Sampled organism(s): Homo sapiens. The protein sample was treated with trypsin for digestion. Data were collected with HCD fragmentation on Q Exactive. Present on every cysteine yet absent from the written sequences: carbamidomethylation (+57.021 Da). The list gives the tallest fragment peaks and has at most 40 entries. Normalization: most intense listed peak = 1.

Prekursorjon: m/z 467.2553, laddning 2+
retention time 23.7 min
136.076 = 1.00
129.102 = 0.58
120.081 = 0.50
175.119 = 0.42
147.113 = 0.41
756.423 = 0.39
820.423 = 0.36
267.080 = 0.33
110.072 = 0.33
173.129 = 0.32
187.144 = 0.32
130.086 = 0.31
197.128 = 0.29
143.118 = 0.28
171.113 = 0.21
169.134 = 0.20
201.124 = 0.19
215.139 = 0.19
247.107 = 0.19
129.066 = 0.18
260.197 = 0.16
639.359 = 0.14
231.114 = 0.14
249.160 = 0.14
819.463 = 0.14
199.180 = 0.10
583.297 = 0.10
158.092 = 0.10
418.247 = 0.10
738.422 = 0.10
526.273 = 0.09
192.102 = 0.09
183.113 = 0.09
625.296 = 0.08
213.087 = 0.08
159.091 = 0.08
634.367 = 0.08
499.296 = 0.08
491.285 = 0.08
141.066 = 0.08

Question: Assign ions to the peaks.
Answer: 147.113 is y1+ +K; 260.197 is y2+ +L; 820.423 is y7+; 171.113 is b2+ +LG; 129.102 is y1-H2O+; 130.086 is y1-NH3+; 756.423 is y7-CH4SO+; 143.118 is a2+

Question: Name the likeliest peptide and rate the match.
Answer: LGENM(+15.99)ILK (confident)

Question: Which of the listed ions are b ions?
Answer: b2.

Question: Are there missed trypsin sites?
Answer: None.

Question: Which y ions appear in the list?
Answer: y1, y2 and y7.

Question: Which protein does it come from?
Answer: Elongation factor Ts, mitochondrial (TSFM, P43897), residues 193 to 200.